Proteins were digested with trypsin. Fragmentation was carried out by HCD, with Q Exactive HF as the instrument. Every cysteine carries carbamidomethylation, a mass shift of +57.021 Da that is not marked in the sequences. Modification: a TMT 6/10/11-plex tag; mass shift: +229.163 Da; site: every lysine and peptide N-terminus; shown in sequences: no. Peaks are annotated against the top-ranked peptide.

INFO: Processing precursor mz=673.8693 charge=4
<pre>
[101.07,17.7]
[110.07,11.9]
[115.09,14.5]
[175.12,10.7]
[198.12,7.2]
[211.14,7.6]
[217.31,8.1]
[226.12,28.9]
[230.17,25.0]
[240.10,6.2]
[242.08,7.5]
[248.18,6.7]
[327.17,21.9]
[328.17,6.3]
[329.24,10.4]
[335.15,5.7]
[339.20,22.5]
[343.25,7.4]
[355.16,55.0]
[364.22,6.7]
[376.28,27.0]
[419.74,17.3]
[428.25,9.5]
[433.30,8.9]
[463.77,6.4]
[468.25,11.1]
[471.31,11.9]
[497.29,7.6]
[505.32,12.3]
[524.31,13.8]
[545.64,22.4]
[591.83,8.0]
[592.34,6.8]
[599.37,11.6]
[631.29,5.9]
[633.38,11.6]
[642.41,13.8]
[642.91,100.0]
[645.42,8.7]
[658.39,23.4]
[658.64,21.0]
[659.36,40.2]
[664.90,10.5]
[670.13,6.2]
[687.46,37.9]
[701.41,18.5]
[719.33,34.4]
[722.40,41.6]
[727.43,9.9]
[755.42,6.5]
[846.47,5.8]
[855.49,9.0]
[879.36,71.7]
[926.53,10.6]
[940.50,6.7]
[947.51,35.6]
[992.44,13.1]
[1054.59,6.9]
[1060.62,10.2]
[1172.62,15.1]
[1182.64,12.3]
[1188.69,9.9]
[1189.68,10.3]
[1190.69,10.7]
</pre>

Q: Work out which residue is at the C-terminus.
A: R, arginine.

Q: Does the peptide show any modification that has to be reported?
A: Negative.

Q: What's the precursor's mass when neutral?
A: 2691.448 Da; that is (m/z − 1.00728) times 4.

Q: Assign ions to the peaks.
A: 175.12 is y1, 722.40 is y6, 947.51 is y8, 1172.62 is y10, 343.25 is b1, 471.31 is b2, 599.37 is b3, 727.43 is b4, 855.49 is b5, 926.53 is b6, 1054.59 is b7, 1182.64 is b8, 101.07 is immonium Q, 230.17 is cleaved tag

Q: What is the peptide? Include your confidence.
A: LQQQQAQQPLQPQPQPQPQPR (0.99)

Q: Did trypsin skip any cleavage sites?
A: No, none.

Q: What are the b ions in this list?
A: b1, b2, b3, b4, b5, b6, b7 and b8.

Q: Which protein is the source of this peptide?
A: Integrator complex subunit 7 (Ints7, A0ABK0LTG8), residues 949 to 969.